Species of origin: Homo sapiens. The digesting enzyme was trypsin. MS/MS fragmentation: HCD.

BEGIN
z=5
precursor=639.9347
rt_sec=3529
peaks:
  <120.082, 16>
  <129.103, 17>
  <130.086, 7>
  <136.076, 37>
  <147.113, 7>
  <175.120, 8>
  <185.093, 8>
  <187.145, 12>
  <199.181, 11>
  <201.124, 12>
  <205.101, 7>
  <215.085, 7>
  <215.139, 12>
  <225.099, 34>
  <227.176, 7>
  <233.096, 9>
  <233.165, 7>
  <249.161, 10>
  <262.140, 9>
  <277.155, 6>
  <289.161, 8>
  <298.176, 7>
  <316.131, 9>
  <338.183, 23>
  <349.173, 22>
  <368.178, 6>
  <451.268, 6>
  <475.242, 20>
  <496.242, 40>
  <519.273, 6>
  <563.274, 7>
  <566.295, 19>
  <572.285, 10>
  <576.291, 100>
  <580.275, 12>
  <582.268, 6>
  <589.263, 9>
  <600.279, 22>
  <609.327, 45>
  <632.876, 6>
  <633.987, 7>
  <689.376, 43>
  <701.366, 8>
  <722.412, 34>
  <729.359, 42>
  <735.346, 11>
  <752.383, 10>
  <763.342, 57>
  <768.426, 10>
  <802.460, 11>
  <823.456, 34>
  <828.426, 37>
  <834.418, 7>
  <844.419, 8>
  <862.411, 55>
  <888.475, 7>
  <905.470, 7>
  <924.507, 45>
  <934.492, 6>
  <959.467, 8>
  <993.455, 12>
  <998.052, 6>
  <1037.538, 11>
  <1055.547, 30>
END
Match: SHLLDYVMTTLLFSDKNVNSNLITWNR at M+1 (confidence 90%)
Mods: none; Theoretical neutral mass: 3193.6230 Da; Share of listed intensity explained: 38%; From protein: Pachytene checkpoint protein 2 homolog (TRIP13, Q15645); Location: 147-173; Measured neutral mass: 3194.637 Da (M+1 peak)
Explained peaks: y4 576.29, y5 689.38, b6 729.36, b7 828.43, Imm-Y 136.08, b2 225.10, b3 338.18, y3 475.24, b5 566.30, Imm-F 120.08, y6 802.46, b10-18(2+) 572.29, b8 959.47, y2 289.16, a6 701.37, y1 175.12, b4 451.27